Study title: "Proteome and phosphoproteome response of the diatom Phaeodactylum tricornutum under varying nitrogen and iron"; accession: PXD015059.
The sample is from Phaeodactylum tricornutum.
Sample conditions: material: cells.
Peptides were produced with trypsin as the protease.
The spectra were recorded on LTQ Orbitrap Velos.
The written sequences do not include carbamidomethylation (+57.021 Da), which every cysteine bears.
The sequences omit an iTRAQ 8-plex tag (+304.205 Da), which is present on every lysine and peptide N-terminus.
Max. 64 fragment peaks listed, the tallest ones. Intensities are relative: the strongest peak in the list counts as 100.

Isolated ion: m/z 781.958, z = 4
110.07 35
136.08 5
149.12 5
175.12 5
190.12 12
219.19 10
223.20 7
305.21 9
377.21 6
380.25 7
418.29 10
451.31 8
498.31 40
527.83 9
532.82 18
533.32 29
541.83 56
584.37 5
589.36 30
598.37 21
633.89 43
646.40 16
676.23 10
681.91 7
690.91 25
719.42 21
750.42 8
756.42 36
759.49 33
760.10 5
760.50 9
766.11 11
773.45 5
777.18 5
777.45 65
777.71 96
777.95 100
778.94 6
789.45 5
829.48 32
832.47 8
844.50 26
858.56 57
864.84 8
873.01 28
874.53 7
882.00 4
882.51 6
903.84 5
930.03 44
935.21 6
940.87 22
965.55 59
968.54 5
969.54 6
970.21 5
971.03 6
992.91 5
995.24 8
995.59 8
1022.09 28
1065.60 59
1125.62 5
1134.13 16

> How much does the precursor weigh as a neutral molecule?
3123.803 Da; that is (m/z − 1.00728) times 4.

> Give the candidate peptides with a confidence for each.
1. IDILVHSLANGPEVTKPLLETTR: 99%

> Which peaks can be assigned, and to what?
110.07: imm. H, 175.12: y1+, 377.21: y3+, 418.29: b1+, 498.31: b6++, 532.82: b7-H2O++, 533.32: b2+, 541.83: b7++, 589.36: b8-H2O++, 598.37: b8++, 633.89: b9++, 646.40: b3+, 681.91: y9++, 690.91: b10++, 719.42: b11++, 756.42: y18+++, 759.49: b4+, 766.11: b16+++, 777.45: p-H2O++++, 777.71: p-NH3++++, 777.95: p-NH3++++ M+1, 789.45: y19+++, 829.48: y7+, 832.47: b13++, 844.50: y12++, 858.56: b5+, 864.84: y21+++, 873.01: y13++, 882.00: b14++, 930.03: y14++, 965.55: y15++, 1022.09: y16++, 1065.60: y17++, 1125.62: y18-NH3++, 1134.13: y18++

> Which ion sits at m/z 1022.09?
The peak at m/z 1022.09 comes from y16++, that is, the last 16 residues (LANGPEVTKPLLETTR), charge 2+.

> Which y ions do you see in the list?
y1, y3, y7, y9, y12, y13, y14, y15, y16, y17, y18, y19 and y21.

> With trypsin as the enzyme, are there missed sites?
Zero.